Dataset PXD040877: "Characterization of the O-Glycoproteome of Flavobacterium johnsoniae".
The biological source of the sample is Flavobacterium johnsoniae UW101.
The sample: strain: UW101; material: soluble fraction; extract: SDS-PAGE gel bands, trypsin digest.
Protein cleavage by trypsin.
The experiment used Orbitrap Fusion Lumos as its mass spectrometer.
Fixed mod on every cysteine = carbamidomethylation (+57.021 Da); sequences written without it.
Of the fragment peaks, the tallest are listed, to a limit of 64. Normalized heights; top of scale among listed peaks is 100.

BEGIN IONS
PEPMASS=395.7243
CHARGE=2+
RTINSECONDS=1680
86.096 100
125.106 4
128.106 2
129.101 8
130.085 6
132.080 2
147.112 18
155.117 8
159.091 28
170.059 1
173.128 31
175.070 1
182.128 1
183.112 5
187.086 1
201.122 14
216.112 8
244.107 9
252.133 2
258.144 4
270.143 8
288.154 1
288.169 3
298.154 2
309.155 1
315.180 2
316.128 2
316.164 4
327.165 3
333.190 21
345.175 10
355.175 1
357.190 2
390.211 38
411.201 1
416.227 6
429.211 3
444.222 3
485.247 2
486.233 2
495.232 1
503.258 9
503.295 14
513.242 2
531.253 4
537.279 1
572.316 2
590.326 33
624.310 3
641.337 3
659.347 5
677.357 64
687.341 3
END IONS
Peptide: LSSLGWK
How sure: firm
Formula: C37H59N9O10; Monoisotopic mass: 789.4385 Da; Intensity explained: 86%; Bonds covered: 6 of 6; Protein: GDP-L-fucose synthase (fcl, A5FN44); Protein positions: 282-288; Observed mass: 789.434 Da; Stretches of unproven order: none
Identified fragments: 147.11 y1 | 333.19 y2 | 390.21 y3 | 503.30 y4 | 590.33 y5 | 677.36 y6 | 201.12 b2 | 288.15 b3 | 129.10 y1-H2O | 130.09 y1-NH3 | 315.18 y2-H2O | 316.16 y2-NH3 | 572.32 y5-H2O | 659.35 y6-H2O | 183.11 b2-H2O | 270.14 b3-H2O | 173.13 a2 | 175.07 int SS | 216.11 int GW-CO | 244.11 int GW | 258.14 int SLG | 345.18 int SSLG | 357.19 int LGW | 444.22 int SLGW | 86.10 immonium L/I | 159.09 immonium W